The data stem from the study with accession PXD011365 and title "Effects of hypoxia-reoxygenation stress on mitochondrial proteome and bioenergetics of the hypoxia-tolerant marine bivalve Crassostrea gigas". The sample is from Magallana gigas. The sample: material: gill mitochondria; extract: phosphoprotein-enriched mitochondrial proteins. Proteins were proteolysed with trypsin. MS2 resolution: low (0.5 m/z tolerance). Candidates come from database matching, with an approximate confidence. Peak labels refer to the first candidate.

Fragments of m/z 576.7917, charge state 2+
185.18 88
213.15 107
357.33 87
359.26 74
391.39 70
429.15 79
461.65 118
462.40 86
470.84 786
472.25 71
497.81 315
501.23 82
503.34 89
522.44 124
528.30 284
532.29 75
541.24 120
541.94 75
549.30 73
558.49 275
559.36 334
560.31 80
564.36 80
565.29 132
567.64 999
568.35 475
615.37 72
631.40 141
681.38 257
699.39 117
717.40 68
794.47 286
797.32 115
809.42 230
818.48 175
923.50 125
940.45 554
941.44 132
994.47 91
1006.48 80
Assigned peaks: 567.64 prec-H2O++, 470.84 y8++, 940.45 y8, 559.36 b5, 681.38 y6, 809.42 y7, 941.44 y8 isotope, 923.50 y8-NH3, 541.24 b5-H2O, 213.15 b2, 185.18 a2, 560.31 b5 isotope, 1006.48 b9, 472.25 b4
First choice: LVMQSTC[Carbamidomethyl]SVK
Confidence: very strong, 99%
Modified residues: carbamidomethylation on C7; Mass error: +0.9 ppm; Cleavages seen: 5 of 9; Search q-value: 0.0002; Measured neutral mass: 1151.569 Da; Order taken from the database: L1-V2, T6-V9